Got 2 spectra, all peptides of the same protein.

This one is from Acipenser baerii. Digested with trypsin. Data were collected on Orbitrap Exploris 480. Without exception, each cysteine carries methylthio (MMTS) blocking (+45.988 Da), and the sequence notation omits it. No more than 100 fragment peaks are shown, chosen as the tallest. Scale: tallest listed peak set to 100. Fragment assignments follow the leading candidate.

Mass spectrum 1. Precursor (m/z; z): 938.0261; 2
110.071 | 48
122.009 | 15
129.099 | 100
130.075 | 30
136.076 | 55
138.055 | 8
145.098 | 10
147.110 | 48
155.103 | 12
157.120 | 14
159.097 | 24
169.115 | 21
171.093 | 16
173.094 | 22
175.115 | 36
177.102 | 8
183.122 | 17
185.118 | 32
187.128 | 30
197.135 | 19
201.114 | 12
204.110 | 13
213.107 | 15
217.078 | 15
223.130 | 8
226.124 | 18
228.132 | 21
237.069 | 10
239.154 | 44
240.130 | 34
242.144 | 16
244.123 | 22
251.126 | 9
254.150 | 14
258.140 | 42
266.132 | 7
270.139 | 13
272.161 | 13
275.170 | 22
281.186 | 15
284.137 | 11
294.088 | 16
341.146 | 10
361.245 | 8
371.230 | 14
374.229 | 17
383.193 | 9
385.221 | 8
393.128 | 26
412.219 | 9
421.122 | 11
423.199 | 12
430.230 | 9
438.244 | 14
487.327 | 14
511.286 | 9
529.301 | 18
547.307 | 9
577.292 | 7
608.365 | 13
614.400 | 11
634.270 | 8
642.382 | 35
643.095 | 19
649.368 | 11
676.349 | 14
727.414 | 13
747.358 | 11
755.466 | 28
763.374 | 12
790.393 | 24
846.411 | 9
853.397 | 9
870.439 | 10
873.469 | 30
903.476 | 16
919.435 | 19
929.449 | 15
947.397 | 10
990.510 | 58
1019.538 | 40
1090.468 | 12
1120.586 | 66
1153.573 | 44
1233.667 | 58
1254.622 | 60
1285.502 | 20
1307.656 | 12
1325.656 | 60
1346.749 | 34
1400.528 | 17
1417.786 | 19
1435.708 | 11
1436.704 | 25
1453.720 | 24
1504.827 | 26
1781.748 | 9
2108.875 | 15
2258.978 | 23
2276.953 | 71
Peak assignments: 1120.586 (y(10)); 1233.667 (y(11)); 258.140 (b(2)); 1019.538 (y(9)); 642.382 (b(6)); 240.130 (b(2)-H2O); 1346.749 (y(12)); 755.466 (b(7)); 1504.827 (y(14)); 275.170 (y(2)); 1417.786 (y(13)); 529.301 (b(5)); 487.327 (y(4)); 254.150 (internal-LSA-H2O); 371.230 (b(3)); 272.161 (internal-LSA); 511.286 (b(5)-H2O)
Peptide call: KELSALLTSTTQDLVQK
Est. probability: 0.99

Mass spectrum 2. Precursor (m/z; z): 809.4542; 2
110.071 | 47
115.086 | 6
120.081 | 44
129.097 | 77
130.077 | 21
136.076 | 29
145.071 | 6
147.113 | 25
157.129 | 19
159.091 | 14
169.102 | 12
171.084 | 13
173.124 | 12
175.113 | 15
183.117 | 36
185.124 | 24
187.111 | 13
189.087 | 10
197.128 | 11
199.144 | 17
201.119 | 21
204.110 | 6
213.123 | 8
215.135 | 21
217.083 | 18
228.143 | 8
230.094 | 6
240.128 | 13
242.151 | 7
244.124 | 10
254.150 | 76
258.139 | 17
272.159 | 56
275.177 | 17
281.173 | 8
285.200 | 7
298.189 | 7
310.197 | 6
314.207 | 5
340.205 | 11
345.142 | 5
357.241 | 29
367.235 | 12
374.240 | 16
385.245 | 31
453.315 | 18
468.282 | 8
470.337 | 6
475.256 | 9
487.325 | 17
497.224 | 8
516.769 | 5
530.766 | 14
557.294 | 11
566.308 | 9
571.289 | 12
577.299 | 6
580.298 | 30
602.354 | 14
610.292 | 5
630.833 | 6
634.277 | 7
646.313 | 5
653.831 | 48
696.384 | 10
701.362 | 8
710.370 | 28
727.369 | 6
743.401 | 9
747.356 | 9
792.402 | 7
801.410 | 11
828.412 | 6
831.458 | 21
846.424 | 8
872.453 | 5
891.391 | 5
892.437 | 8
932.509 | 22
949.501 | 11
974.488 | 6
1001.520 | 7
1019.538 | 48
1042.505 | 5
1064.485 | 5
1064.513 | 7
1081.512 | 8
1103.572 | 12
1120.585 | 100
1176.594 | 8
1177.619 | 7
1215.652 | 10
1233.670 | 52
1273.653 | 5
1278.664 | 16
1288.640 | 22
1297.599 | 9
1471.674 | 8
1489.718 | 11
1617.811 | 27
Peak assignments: 1120.585 (y(10)); 254.150 (b(3)-H2O); 272.159 (b(3)); 1233.670 (y(11)); 1019.538 (y(9)); 385.245 (b(4)); 147.113 (y(1)); 932.509 (y(8)); 831.458 (y(7)); 487.325 (y(4)); 374.240 (y(3)); 602.354 (y(5)); 367.235 (b(4)-H2O); 1215.652 (y(11)-H2O); 1001.520 (y(9)-H2O); 345.142 (internal-TQD)
Peptide call: LSALLTSTTQDLVQK
Est. probability: 0.99

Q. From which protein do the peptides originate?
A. Type-4 ice-structuring protein LS-12-like (AOXY_G28170, A0AAD8CN97, Acipenser oxyrinchus).

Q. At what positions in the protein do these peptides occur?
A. KELSALLTSTTQDLVQK (42-58), LSALLTSTTQDLVQK (44-58).

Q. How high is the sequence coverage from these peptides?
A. Residue count: 17 covered of 131 total (13%).